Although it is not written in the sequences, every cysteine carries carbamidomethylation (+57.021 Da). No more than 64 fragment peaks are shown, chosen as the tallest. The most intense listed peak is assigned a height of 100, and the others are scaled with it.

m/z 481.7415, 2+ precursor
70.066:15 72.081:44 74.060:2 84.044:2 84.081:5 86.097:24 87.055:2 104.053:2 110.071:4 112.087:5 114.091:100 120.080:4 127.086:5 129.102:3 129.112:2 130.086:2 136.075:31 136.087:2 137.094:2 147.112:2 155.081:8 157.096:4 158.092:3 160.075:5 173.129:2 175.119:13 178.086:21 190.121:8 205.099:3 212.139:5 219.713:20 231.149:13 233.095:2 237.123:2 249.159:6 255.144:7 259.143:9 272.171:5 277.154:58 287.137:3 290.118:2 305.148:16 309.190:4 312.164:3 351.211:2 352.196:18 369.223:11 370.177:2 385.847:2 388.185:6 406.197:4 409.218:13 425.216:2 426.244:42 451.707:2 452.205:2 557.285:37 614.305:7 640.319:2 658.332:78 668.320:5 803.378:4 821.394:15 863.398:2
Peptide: [Acetyl]-VYTMGPPR (prob. 0.85)
Monoisotopic mass: 961.4691 Da
Intensity explained: 76%
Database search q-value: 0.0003
Precursor neutral mass: 961.468 Da
Explained peaks: 70.066 (imm(P)), 72.081 (imm(V)), 74.060 (imm(T)), 104.053 (imm(M)), 112.087 (imm(R-NH3)), 114.091 (a1), 127.086 (internal GP-CO), 129.112 (imm(R)), 136.075 (imm(Y)), 155.081 (internal GP), 158.092 (y1-NH3), 175.119 (y1), 205.099 (internal TM-CO), 233.095 (internal TM), 255.144 (y2-NH3), 272.171 (y2), 277.154 (a2), 287.137 (b2-H2O), 290.118 (internal TMG), 305.148 (b2), 351.211 (y3-H2O), 352.196 (y3-NH3), 369.223 (y3), 388.185 (b3-H2O), 406.197 (b3), 409.218 (y4-NH3), 426.244 (y4), 557.285 (y5), 640.319 (y6-H2O), 658.332 (y6), 803.378 (y7-H2O), 821.394 (y7)

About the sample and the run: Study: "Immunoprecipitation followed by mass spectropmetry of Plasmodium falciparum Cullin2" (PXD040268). This one is from Plasmodium falciparum 3D7. The sample: material: asexual blood-stage parasites (saponin-isolated); extract: anti-HA immunoprecipitate. Protein cleavage by trypsin. Precursors were fragmented using HCD; instrument: Q Exactive HF.